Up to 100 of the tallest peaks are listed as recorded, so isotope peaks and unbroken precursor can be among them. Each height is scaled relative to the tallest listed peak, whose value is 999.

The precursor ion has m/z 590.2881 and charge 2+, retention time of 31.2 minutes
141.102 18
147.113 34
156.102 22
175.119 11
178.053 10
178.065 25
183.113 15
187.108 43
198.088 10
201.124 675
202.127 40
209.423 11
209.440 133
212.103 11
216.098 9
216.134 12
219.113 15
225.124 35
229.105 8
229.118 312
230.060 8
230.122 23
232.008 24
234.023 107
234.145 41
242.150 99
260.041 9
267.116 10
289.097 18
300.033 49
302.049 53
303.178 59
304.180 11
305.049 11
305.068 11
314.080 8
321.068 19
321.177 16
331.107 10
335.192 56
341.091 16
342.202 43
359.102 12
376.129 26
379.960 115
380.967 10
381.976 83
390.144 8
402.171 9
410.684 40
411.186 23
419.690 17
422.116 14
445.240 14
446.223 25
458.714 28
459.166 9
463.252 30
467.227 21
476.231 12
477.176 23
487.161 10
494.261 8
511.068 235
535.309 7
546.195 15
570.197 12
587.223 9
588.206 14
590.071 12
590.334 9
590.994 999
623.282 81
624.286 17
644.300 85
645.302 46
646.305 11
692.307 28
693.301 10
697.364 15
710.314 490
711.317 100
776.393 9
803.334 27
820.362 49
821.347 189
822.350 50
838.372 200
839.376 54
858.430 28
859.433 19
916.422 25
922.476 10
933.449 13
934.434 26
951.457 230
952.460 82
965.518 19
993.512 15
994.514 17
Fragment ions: 147.113 [y1], 198.088 [internal-QS-H2O], 201.124 [a2], 202.127 [a2 13C], 216.098 [internal-QS], 216.134 [y2-H2O], 229.118 [b2], 230.122 [b2 13C], 234.145 [y2], 242.150 [internal-LQ], 289.097 [internal-C[+57.0215]Q], 335.192 [y3], 342.202 [b3], 376.129 [internal-QSC[+57.0215]], 390.144 [internal-C[+57.0215]QT], 410.684 [y7-H2O 2+], 411.186 [y7-H2O 2+ 13C], 419.690 [y7 2+], 445.240 [y4-H2O], 446.223 [y4-NH3], 463.252 [y4], 467.227 [y8-H2O 2+], 476.231 [y8 2+], 477.176 [internal-SC[+57.0215]QT], 623.282 [y5], 624.286 [y5 13C], 692.307 [y6-H2O], 710.314 [y6], 711.317 [y6 13C], 820.362 [y7-H2O], 821.347 [y7-NH3], 822.350 [y7-NH3 13C], 838.372 [y7], 839.376 [y7 13C], 933.449 [y8-H2O], 934.434 [y8-NH3], 951.457 [y8], 952.460 [y8 13C]
Peptide: DILQSC[+57.0215]QTSK
Confidence: secure, 99%
Modified residues: carbamidomethylation on C6 | Elemental formula: C47H82N14O19S | Mass error: +1.3 ppm | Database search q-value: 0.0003 | Neutral mass: 1178.562 Da | Order taken from the database: D1-I2

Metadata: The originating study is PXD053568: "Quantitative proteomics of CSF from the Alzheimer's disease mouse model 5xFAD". Species sampled: Mus musculus. Enzyme used for proteolysis: trypsin. Run on Q Exactive HF, fragmented with HCD.